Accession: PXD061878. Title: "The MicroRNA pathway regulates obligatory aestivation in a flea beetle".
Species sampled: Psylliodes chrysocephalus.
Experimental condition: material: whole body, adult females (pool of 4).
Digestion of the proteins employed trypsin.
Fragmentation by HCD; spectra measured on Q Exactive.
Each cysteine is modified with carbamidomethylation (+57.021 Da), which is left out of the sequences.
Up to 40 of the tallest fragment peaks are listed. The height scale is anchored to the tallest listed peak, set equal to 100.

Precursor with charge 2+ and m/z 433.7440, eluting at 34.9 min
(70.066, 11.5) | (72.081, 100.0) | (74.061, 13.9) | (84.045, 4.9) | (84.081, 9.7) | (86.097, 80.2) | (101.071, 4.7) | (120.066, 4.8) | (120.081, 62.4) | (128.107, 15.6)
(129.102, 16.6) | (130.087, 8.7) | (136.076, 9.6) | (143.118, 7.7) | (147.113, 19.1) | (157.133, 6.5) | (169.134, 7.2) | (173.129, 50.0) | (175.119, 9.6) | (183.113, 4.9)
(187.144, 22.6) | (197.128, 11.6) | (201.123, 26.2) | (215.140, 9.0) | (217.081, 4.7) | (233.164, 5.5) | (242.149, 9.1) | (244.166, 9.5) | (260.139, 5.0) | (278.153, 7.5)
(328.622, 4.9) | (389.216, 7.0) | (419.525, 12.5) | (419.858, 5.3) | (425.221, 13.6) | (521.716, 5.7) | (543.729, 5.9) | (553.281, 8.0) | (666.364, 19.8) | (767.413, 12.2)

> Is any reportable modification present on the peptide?
None.

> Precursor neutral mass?
865.473 Da, calculated as (m/z − 1.00728) × 2.

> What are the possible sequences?
- VTLQFMK [99%]

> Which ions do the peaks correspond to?
72.081 is immonium V, 74.061 is immonium T, 84.045 is immonium Q-NH3, 84.081 is immonium K-NH3, 86.097 is immonium L/I, 101.071 is immonium Q, 120.081 is immonium F, 129.102 is y1-H2O, 130.087 is y1-NH3, 147.113 is y1, 173.129 is a2, 183.113 is b2-H2O, 187.144 is internal TL-CO, 197.128 is internal TL-H2O, 201.123 is b2, 215.140 is internal TL, 242.149 is internal LQ, 278.153 is y2, 389.216 is internal LQF, 425.221 is y3, 553.281 is y4, 666.364 is y5, 767.413 is y6

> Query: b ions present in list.
b2.